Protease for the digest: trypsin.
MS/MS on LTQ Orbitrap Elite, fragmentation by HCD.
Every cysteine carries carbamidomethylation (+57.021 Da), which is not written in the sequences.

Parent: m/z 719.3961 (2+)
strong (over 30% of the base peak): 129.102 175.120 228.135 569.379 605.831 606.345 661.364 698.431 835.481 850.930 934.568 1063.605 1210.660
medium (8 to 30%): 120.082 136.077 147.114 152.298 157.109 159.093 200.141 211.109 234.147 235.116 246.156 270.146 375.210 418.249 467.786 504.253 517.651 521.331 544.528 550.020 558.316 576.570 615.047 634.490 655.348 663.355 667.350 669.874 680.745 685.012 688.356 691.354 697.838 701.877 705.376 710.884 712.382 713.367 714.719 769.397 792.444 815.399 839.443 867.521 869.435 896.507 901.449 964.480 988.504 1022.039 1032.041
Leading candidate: VQFEVHQ[Deamidated]PLIAR - high
Modifications: deamidation on Q7; Chemical formula: C66H104N18O18; Precursor mass error: +0.0 ppm; Bond coverage: 9 of 11
Identified fragments:
y7 835.481
b2 228.135
y10 1210.660
y5 569.379
y10(2+) 605.831
y1 175.120
y6 698.431
y8 934.568
y9 1063.605
y11-NH3(2+) 661.364
parent-NH3(2+) 710.884
b4 504.253
y11(2+) 669.874
b2-NH3 211.109
b7 869.435
a2 200.141
immonium F 120.082
y7(2+) 418.249
b3 375.210
y8(2+) 467.786
y1-H2O 157.109
y2 246.156